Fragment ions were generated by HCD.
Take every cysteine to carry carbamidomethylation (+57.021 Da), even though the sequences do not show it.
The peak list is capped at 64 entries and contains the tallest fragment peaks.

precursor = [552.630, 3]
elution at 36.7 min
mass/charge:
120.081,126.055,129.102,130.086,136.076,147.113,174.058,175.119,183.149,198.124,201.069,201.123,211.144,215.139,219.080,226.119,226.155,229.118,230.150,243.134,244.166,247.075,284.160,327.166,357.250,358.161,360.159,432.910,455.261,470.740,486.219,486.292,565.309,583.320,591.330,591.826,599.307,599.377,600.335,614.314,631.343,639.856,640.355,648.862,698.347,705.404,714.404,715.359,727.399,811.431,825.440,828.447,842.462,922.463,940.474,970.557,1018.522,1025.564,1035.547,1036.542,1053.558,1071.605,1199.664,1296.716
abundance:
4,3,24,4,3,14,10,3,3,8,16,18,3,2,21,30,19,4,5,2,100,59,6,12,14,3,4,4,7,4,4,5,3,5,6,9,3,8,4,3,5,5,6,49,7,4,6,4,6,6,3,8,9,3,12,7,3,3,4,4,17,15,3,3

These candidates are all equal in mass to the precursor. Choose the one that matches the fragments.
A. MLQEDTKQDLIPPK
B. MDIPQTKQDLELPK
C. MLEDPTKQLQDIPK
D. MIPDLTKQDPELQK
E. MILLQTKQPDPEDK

MDIPQTKQDLELPK, listed as B. Compare the matched b and y ions: 2 for A, 16 for B, 4 for C, 3 for D and 1 for E.

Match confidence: very high
Peaks accounted for: y1+ at 147.113; y2+ at 244.166; y3+ at 357.250; y4+ at 486.292; y5+ at 599.377; y6+ at 714.404; y7+ at 842.462; y8+ at 970.557; y9+ at 1071.605; y10+ at 1199.664; y10++ at 600.335; y11+ at 1296.716; y11++ at 648.862; y11+++ at 432.910; y12++ at 705.404; b2+ at 247.075; b3+ at 360.159; y1-H2O+ at 129.102; y1-NH3+ at 130.086; y2-H2O+ at 226.155; y7-NH3+ at 825.440; y10-H2O++ at 591.330; y10-NH3++ at 591.826; y11-H2O++ at 639.856; y11-NH3++ at 640.355; b12-NH3++ at 698.347; a2+ at 219.080; IP-CO internal at 183.149; PQ-CO internal at 198.124; DI-CO internal at 201.123; IP internal at 211.144; LE-CO internal at 215.139; PQ internal at 226.119; DI internal at 229.118; TK internal at 230.150; LE internal at 243.134; PQT internal at 327.166; DLE internal at 358.161; PQTK internal at 455.261; QDLE internal at 486.219; PQTKQ internal at 583.320